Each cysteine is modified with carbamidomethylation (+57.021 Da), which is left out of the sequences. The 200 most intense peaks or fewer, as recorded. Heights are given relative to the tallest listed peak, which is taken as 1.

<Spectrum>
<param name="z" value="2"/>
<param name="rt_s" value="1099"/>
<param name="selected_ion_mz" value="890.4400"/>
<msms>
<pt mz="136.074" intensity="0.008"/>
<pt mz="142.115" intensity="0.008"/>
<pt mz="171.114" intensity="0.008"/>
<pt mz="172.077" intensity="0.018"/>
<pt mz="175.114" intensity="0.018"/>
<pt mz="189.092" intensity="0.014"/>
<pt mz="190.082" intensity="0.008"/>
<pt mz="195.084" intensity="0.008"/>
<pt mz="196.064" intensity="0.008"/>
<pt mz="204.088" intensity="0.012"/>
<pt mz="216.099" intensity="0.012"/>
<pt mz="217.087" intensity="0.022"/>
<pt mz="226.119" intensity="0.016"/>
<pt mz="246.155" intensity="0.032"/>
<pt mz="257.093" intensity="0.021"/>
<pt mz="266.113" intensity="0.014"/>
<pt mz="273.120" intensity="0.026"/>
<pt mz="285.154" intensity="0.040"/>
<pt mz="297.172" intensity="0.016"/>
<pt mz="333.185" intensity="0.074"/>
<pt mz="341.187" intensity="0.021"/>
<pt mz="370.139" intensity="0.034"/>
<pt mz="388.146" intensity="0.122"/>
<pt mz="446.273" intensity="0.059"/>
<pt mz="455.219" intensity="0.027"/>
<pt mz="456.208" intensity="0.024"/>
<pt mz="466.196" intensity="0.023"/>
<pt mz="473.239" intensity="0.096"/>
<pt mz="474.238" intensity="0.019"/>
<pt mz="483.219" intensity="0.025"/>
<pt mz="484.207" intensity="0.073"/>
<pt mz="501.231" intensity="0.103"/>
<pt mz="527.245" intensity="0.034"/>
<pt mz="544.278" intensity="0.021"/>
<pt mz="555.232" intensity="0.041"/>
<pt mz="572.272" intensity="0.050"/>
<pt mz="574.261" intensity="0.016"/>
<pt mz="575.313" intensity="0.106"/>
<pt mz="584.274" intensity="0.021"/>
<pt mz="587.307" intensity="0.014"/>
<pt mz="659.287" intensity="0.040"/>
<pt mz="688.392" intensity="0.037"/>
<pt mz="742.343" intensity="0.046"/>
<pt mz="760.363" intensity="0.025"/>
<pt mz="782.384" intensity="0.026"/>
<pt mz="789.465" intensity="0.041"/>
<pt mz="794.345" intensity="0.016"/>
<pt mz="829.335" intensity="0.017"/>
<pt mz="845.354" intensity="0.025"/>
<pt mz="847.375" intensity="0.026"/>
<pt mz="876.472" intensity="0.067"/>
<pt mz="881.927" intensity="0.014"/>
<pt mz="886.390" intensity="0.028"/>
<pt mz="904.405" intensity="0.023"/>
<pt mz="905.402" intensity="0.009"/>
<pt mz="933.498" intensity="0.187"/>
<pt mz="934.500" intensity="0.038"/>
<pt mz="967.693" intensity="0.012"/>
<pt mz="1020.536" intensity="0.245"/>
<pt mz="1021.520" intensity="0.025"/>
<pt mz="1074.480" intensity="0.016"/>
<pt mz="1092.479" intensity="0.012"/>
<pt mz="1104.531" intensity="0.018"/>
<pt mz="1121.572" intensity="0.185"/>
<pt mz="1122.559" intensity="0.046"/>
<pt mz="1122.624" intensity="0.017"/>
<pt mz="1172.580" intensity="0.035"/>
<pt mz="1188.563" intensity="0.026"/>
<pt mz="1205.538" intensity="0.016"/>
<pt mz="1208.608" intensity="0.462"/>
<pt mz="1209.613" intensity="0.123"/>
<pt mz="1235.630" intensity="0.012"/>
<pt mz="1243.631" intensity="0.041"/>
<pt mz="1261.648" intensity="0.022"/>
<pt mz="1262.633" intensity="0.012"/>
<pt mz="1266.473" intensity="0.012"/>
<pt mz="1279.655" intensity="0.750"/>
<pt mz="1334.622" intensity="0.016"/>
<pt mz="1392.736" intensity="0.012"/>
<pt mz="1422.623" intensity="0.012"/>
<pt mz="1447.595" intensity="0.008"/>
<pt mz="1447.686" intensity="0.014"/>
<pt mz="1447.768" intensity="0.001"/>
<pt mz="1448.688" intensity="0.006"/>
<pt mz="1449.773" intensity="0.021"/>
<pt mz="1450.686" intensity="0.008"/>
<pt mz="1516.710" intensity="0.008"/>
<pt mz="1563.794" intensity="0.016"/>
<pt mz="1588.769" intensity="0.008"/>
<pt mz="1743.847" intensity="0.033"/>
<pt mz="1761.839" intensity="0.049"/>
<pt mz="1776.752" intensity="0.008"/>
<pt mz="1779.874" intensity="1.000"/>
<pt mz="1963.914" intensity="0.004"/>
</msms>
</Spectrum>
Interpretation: DTNGIASTSGSTIELSAR, very strong
Chemical formula: C71H122N22O31
Error: +0.5 ppm
Intensity explained: 81%
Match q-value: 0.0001
Residues whose order the peaks leave open: D1-T2, S11-T12, A17-R18
What each peak is:
246.155 → y2 +AR
333.185 → y3 +S
446.273 → y4 +L
575.313 → y5 +E
688.392 → y6 +I
876.472 → y8 +ST
933.498 → y9 +G
1020.536 → y10 +S
1121.572 → y11 +T
1208.608 → y12 +S
1279.655 → y13 +A
1392.736 → y14 +I
1449.773 → y15 +G
1563.794 → y16 +N
388.146 → b4
501.231 → b5 +I
572.272 → b6 +A
659.287 → b7 +S
847.375 → b9 +TS
904.405 → b10 +G
1092.479 → b12 +ST
1205.538 → b13 +I
1334.622 → b14 +E
1447.686 → b15 +L
1104.531 → y11-NH3
1261.648 → y13-H2O
1262.633 → y13-NH3
370.139 → b4-H2O
483.219 → b5-H2O
484.207 → b5-NH3
555.232 → b6-NH3
742.343 → b8-H2O
886.390 → b10-H2O
1074.480 → b12-H2O
1516.710 → b16-H2O
881.927 → precursor-NH3 2+
1779.874 → precursor
171.114 → internal GI
216.099 → internal TN
273.120 → internal TNG
285.154 → internal NGI
905.402 → b10 iso1
934.500 → y9 iso1
1209.613 → y12 iso1
1448.688 → b15 iso1

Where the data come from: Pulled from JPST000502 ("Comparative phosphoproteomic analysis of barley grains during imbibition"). Conditions of this sample: organism: Hordeum vulgare; strain: Golden Promise; material: embryo; extract: phosphopeptide enrichment (HAMMOC, titania). Enzymatic digestion was performed using trypsin. Data acquired on TripleTOF 5600.